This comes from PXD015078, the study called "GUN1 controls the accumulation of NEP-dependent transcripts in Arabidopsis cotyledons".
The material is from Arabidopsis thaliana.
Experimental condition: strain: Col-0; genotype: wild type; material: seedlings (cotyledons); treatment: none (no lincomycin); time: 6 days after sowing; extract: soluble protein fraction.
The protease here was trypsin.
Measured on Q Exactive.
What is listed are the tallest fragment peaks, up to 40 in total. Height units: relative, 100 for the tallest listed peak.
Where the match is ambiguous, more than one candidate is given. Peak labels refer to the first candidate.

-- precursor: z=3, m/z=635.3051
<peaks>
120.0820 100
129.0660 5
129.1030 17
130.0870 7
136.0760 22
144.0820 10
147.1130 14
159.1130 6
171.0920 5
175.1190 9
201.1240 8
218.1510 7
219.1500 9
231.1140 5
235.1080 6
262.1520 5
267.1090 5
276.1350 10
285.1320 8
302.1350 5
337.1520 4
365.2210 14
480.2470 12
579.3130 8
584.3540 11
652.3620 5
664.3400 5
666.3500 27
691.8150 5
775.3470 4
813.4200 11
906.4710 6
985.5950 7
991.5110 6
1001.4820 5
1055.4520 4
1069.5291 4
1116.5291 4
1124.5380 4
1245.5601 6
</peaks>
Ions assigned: 147.1130 [y1+]; 218.1510 [y2+]; 365.2210 [y3+]; 480.2470 [y4+]; 579.3130 [y5+]; 666.3500 [y6+]; 813.4200 [y7+]; 1001.4820 [y9+]; 1116.5291 [y10+]; 1245.5601 [y11+]; 691.8150 [y12++]; 129.0660 [b2+]; 276.1350 [b3+]; 129.1030 [y1-H2O+]; 130.0870 [y1-NH3+]; 201.1240 [y2-NH3+]; 235.1080 [FS internal]; 267.1090 [HE internal]; 302.1350 [SVD internal]; 120.0820 [Imm-F]
Sequence: GAFVFHEDSTFSVDFAK [99%]
Formula: C89H122N20O27
Theoretical neutral mass: 1902.8788 Da
Error: +7.7 ppm
Share of listed intensity explained: 67%
Cleavages seen: 13 of 16
Neutral mass: 1902.893 Da
Residues the ladder does not order: G1-A2, V4-F5, S9-T10